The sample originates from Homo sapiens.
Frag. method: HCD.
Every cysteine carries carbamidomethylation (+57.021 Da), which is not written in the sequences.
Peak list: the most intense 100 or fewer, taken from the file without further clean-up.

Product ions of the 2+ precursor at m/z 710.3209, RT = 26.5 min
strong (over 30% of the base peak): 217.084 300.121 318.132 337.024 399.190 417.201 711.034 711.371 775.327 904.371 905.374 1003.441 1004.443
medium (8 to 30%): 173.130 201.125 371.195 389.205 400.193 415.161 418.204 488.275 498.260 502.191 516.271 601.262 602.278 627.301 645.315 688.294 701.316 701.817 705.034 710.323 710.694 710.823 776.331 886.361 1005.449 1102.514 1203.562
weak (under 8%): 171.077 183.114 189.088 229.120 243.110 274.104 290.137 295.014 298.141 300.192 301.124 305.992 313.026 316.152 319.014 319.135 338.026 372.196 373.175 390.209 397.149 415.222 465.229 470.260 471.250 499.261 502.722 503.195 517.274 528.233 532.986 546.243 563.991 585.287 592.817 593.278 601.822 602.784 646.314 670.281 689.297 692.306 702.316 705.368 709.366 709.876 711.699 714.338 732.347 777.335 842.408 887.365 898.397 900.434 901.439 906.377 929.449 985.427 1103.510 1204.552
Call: TDTVVESSVSGDHS, near certain, 99%
Modifications: none | Formula: C56H90N16O27 | Calculated monoisotopic mass: 1418.6161 Da | Mass error: +7.8 ppm | Protein: Rho guanine nucleotide exchange factor 38 (ARHGEF38, Q9NXL2) | Residues: 34-47 | Taxon: Homo sapiens | Precursor neutral mass: 1418.627 Da
Explained peaks:
1003.44: y10+
904.37: y9+
399.19: b4-H2O+
775.33: y8+
417.20: b4+
318.13: b3+
1004.44: y10+ M+1
300.12: b3-H2O+
217.08: b2+
905.37: y9+ M+1
701.32: precursor-H2O++
502.19: y5+
516.27: b5+
688.29: y7+
710.32: precursor++
415.16: y4+
601.26: y6+
498.26: b5-H2O+
776.33: y8+ M+1
1102.51: y11+
710.82: precursor++ M+1
389.21: a4+
201.13: internal-TV
701.82: precursor-H2O++ M+1
645.32: b6+
886.36: y9-H2O+
1005.45: y10+ M+2
400.19: b4-H2O+ M+1
627.30: b6-H2O+
602.28: y12++
1203.56: y12+
488.28: a5+
418.20: b4+ M+1
173.13: internal-TV-CO
906.38: y9+ M+2
689.30: y7+ M+1
900.43: b9-H2O+
243.11: y2+
517.27: b5+ M+1
1103.51: y11+ M+1
300.19: internal-TVV
319.14: b3+ M+1
189.09: a2+
702.32: precursor-H2O++ M+2
593.28: y12-H2O++
985.43: y10-H2O+
503.20: y5+ M+1
316.15: internal-DTV
714.34: b7-H2O+
298.14: internal-DTV-H2O
732.35: b7+
646.31: b6+ M+1
499.26: b5-H2O+ M+1
887.37: y9-H2O+ M+1
602.78: y12++ M+1
301.12: b3-H2O+ M+1
390.21: a4+ M+1
415.22: internal-DTVV
397.15: y4-H2O+
777.34: y8+ M+2
229.12: internal-VE
290.14: a3+
670.28: y7-H2O+
183.11: internal-TV-H2O
901.44: b9-H2O+ M+1